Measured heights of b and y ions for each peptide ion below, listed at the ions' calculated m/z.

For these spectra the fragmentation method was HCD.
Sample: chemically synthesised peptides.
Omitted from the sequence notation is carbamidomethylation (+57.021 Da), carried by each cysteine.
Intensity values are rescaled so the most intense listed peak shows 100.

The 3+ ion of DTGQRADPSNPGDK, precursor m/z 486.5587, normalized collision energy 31
m/z 147.113 (4) [y1+], m/z 217.082 (19) [b2+], m/z 319.161 (3) [y3+], m/z 357.674 (21) [y7++], m/z 416.214 (37) [y4+], m/z 528.757 (4) [y10++], m/z 530.257 (11) [y5+], m/z 558.263 (3) [b5+], m/z 592.786 (8) [y11++], m/z 617.289 (8) [y6+],
m/z 621.297 (100) [y12++], m/z 629.300 (5) [b6+], m/z 714.342 (36) [y7+], m/z 744.327 (16) [b7+]

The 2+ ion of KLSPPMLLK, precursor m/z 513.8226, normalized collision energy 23
m/z 147.113 (13) [y1+], m/z 242.186 (24) [b2+], m/z 260.197 (7) [y2+], m/z 329.218 (12) [b3+], m/z 349.717 (1) [y6++], m/z 373.281 (2) [y3+], m/z 384.228 (3) [b7++], m/z 393.233 (3) [y7++], m/z 426.271 (1) [b4+], m/z 440.770 (1) [b8++],
m/z 601.374 (3) [y5+], m/z 654.364 (4) [b6+], m/z 698.427 (36) [y6+], m/z 767.448 (15) [b7+], m/z 785.459 (100) [y7+], m/z 880.532 (17) [b8+], m/z 898.543 (61) [y8+]

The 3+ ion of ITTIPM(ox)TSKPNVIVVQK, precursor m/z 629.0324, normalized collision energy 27
m/z 147.113 (2) [y1+], m/z 215.139 (7) [b2+], m/z 275.171 (2) [y2+], m/z 316.187 (5) [b3+], m/z 374.240 (2) [y3+], m/z 429.271 (2) [b4+], m/z 473.308 (1) [y4+], m/z 606.869 (1) [y11++], m/z 680.387 (2) [y12++], m/z 728.913 (100) [y13++],
m/z 785.455 (6) [y14++], m/z 835.979 (20) [y15++], m/z 886.503 (11) [y16++], m/z 896.556 (4) [y8+], m/z 1111.683 (1) [y10+], m/z 1212.731 (2) [y11+]

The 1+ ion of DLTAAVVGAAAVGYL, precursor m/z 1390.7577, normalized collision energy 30
m/z 229.118 (6) [b2+], m/z 330.166 (8) [b3+], m/z 401.203 (13) [b4+], m/z 472.240 (100) [b5+], m/z 571.309 (92) [b6+], m/z 670.377 (33) [b7+], m/z 727.398 (24) [b8+], m/z 798.436 (36) [b9+], m/z 869.473 (33) [b10+], m/z 940.510 (17) [b11+]

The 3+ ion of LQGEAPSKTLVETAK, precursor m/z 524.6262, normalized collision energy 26
m/z 147.113 (2) [y1+], m/z 218.150 (1) [y2+], m/z 242.150 (17) [b2+], m/z 299.171 (1) [b3+], m/z 319.198 (1) [y3+], m/z 381.224 (1) [y7++], m/z 448.240 (2) [y4+], m/z 499.251 (1) [b5+], m/z 513.285 (3) [b10++], m/z 537.314 (11) [y10++],
m/z 547.309 (4) [y5+], m/z 572.832 (12) [y11++], m/z 637.354 (2) [y12++], m/z 660.393 (2) [y6+], m/z 665.864 (100) [y13++], m/z 729.894 (22) [y14++], m/z 761.440 (3) [y7+], m/z 1073.620 (2) [y10+]

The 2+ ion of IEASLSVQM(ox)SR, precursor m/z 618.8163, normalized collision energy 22
m/z 175.119 (3) [y1+], m/z 243.134 (74) [b2+], m/z 262.151 (8) [y2+], m/z 314.171 (29) [b3+], m/z 362.176 (1) [y6++], m/z 401.203 (24) [b4+], m/z 409.186 (11) [y3+], m/z 418.718 (4) [y7++], m/z 462.234 (2) [y8++], m/z 497.753 (26) [y9++],
m/z 514.287 (22) [b5+], m/z 537.245 (41) [y4+], m/z 562.274 (11) [y10++], m/z 601.319 (8) [b6+], m/z 636.313 (28) [y5+], m/z 700.388 (4) [b7+], m/z 723.345 (100) [y6+], m/z 828.446 (4) [b8+], m/z 836.429 (28) [y7+], m/z 923.461 (38) [y8+],
m/z 975.482 (3) [b9+], m/z 994.499 (82) [y9+], m/z 1062.514 (1) [b10+], m/z 1123.541 (7) [y10+]

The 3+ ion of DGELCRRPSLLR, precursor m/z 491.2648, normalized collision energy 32
m/z 173.056 (36) [b2+], m/z 175.119 (77) [y1+], m/z 288.203 (7) [y2+], m/z 293.190 (13) [y5++], m/z 302.098 (47) [b3+], m/z 371.240 (32) [y6++], m/z 401.287 (10) [y3+], m/z 415.182 (6) [b4+], m/z 444.211 (66) [b7++], m/z 449.291 (7) [y7++],
m/z 488.319 (18) [y4+], m/z 529.306 (4) [y8++], m/z 536.254 (11) [b9++], m/z 585.372 (100) [y5+], m/z 592.796 (46) [b10++], m/z 649.338 (64) [b11++], m/z 731.314 (5) [b6+]

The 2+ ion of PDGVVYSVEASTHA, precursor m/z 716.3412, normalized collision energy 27
m/z 213.087 (26) [b2+], m/z 227.114 (18) [y2+], m/z 270.108 (49) [b3+], m/z 328.162 (9) [y3+], m/z 369.177 (76) [b4+], m/z 415.194 (13) [y4+], m/z 468.245 (57) [b5+], m/z 486.231 (20) [y5+], m/z 615.273 (22) [y6+], m/z 631.309 (22) [b6+],
m/z 671.817 (12) [b13++], m/z 801.374 (53) [y8+], m/z 964.437 (100) [y9+], m/z 1063.505 (83) [y10+], m/z 1219.595 (16) [y12+], m/z 1334.622 (15) [y13+]

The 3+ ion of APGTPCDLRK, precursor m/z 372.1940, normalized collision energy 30
m/z 147.113 (60) [y1+], m/z 169.097 (14) [b2+], m/z 208.653 (19) [y3++], m/z 226.119 (11) [b3+], m/z 266.166 (11) [y4++], m/z 346.181 (12) [y5++], m/z 394.708 (100) [y6++], m/z 416.298 (22) [y3+], m/z 445.232 (14) [y7++], m/z 473.742 (31) [y8++],
m/z 522.269 (11) [y9++], m/z 531.325 (26) [y4+], m/z 691.356 (18) [y5+], m/z 788.408 (42) [y6+], m/z 946.477 (8) [y8+]

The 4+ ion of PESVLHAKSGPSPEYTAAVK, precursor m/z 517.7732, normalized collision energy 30
m/z 147.113 (26) [y1+], m/z 159.113 (6) [y3++], m/z 227.103 (36) [b2+], m/z 246.181 (12) [y2+], m/z 314.135 (7) [b3+], m/z 317.218 (9) [y3+], m/z 326.687 (4) [y6++], m/z 332.177 (16) [b6++], m/z 367.695 (4) [b7++], m/z 368.533 (14) [b11+++],
m/z 388.255 (20) [y4+], m/z 397.544 (12) [b12+++], m/z 413.203 (11) [b4+], m/z 429.895 (34) [b13+++], m/z 439.735 (100) [y8++], m/z 472.909 (34) [b14+++], m/z 489.303 (47) [y5+], m/z 503.769 (6) [b10++], m/z 526.287 (11) [b5+], m/z 552.296 (7) [b11++],
m/z 552.630 (4) [y16+++], m/z 560.946 (4) [b16+++], m/z 595.812 (61) [b12++], m/z 614.663 (5) [y18+++], m/z 652.366 (77) [y6+], m/z 657.678 (9) [y19+++], m/z 663.346 (13) [b6+], m/z 703.370 (7) [y14++], m/z 708.859 (24) [b14++], m/z 734.383 (12) [b7+],
m/z 771.899 (4) [y15++], m/z 781.409 (42) [y7+], m/z 790.391 (7) [b15++], m/z 878.462 (36) [y8+], m/z 965.494 (12) [y9+]

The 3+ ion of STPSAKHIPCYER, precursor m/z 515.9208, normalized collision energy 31
m/z 175.119 (14) [y1+], m/z 189.087 (25) [b2+], m/z 362.658 (52) [y5++], m/z 419.200 (4) [y6++], m/z 467.225 (5) [y3+], m/z 487.729 (11) [y7++], m/z 551.777 (4) [y8++], m/z 587.295 (8) [y9++], m/z 621.800 (3) [b11++], m/z 627.255 (9) [y4+],
m/z 630.811 (25) [y10++], m/z 679.338 (100) [y11++], m/z 709.363 (3) [b7+], m/z 724.308 (81) [y5+], m/z 822.447 (2) [b8+], m/z 837.392 (13) [y6+], m/z 974.451 (20) [y7+], m/z 1102.546 (1) [y8+]

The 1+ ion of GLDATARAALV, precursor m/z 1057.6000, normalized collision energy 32
m/z 286.140 (3) [b3+], m/z 357.177 (2) [b4+], m/z 458.225 (3) [b5+], m/z 529.262 (4) [b6+], m/z 529.346 (3) [y5+], m/z 600.383 (4) [y6+], m/z 685.363 (15) [b7+], m/z 701.430 (3) [y7+], m/z 756.400 (4) [b8+], m/z 772.468 (100) [y8+],
m/z 827.437 (3) [b9+], m/z 887.495 (5) [y9+], m/z 940.521 (11) [b10+]